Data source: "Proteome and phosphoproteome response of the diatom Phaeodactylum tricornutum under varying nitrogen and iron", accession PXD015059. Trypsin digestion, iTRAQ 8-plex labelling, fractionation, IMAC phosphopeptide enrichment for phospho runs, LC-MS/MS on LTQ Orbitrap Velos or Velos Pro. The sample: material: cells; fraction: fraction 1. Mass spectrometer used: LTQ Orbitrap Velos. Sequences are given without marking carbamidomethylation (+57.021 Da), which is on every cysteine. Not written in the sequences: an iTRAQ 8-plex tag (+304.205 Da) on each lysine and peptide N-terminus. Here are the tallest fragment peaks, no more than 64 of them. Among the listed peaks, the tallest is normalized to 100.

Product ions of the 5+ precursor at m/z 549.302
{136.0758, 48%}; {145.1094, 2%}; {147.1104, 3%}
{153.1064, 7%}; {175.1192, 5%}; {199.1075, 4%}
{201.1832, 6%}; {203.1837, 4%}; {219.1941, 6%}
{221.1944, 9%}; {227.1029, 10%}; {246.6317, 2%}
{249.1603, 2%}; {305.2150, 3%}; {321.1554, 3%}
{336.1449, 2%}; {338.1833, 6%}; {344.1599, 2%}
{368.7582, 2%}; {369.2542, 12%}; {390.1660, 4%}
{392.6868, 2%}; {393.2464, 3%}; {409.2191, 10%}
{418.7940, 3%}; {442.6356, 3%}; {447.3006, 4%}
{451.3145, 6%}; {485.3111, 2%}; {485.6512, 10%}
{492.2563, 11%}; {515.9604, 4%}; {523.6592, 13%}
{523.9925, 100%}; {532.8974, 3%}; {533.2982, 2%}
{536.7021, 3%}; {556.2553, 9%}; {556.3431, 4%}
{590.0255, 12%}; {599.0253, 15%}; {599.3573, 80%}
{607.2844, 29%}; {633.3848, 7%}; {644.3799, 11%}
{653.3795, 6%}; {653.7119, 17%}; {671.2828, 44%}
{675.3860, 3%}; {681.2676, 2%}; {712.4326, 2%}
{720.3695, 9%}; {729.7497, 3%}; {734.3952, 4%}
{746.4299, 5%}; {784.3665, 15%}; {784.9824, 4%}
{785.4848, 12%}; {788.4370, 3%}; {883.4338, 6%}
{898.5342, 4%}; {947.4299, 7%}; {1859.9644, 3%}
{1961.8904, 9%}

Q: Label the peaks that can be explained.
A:
175.1192 y1
338.1833 y2
409.2191 y3
556.2553 y4
671.2828 y5
336.1449 y5²⁺
784.3665 y6
392.6868 y6²⁺
947.4299 y7
369.2542 b1²⁺
418.7940 b2²⁺
447.3006 b3²⁺
442.6356 b4³⁺
485.6512 b5³⁺
785.4848 b6²⁺
523.9925 b6³⁺
556.3431 b7³⁺
898.5342 b8²⁺
599.3573 b8³⁺
653.7119 b9³⁺
729.7497 b11³⁺
321.1554 y2-NH3
492.2563 y4-CH4SO
607.2844 y5-CH4SO
720.3695 y6-CH4SO
883.4338 y7-CH4SO
199.1075 internal-PE-CO
227.1029 internal-PE
390.1660 internal-PEY
734.3952 internal-GKED
136.0758 Imm-Y
305.2150 intact tag

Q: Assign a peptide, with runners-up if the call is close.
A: KVGKEDPEYIDM[+15.9949]AYR
Est. probability: 99%

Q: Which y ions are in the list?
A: y1, y2, y3, y4, y5, y6 and y7.

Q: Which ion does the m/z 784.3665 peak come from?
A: m/z: 784.3665 | Ion: y6 | Description: the last 6 residues (IDMAYR), charge 1+

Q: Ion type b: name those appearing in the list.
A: b1, b2, b3, b4, b5, b6, b7, b8, b9 and b11.